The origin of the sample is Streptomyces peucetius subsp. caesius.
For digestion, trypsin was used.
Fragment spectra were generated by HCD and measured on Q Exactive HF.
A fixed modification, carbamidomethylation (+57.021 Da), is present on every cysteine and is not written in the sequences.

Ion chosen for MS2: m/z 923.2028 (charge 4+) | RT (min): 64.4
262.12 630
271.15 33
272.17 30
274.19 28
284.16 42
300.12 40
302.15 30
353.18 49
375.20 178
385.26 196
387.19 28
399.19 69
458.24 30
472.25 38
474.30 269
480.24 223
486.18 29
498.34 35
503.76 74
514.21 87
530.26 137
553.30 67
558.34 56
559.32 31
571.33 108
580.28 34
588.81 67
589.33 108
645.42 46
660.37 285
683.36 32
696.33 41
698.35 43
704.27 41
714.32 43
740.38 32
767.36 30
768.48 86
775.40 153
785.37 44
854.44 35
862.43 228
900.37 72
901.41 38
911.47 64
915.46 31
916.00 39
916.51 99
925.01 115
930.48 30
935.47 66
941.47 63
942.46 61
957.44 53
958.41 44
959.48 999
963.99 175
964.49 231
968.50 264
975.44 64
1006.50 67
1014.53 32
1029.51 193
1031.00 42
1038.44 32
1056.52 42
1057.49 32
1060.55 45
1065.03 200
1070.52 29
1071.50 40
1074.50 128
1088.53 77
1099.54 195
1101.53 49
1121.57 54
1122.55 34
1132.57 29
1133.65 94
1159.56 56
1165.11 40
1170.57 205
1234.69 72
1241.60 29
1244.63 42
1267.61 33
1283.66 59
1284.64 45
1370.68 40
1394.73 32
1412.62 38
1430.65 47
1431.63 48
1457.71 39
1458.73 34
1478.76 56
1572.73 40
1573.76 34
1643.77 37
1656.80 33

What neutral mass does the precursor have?
Neutral mass: 3688.782 Da; formula: (m/z − 1.00728) × 4.

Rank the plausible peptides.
{"FNLPVSDDSLADSSLAMGGRPAPFGLDPSDADTVVR": "confident"}

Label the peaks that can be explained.
ion	m/z
b_2	262.12
internal GGR	271.15
y_2	274.19
internal PVS	284.16
internal DPS	300.12
internal PFG	302.15
b_3	375.20
internal DSLA	387.19
internal PVSD	399.19
b_4	472.25
y_4	474.30
y_9^2+	480.24
internal PSDAD	486.18
internal PVSDD	514.21
internal PFGLD	530.26
b_5	571.33
y_5	589.33
y_6	660.37
y_7	775.40
y_8	862.43
y_18^2+	935.47
y_9-H2O	941.47
y_9-NH3	942.46
b_9-H2O	957.44
b_9-NH3	958.41
y_9	959.48
y_19^2+	963.99
y_19^2+ iso1	964.49
b_9	975.44
y_20^2+	1029.51
y_21-NH3^2+	1056.52
y_10-NH3	1057.49
y_21^2+	1065.03
b_10-H2O	1070.52
b_10-NH3	1071.50
y_10	1074.50
b_10	1088.53
b_22^2+	1101.53
y_22^2+	1121.57
b_11	1159.56
y_11-NH3	1170.57
b_14-H2O	1430.65
b_14-NH3	1431.63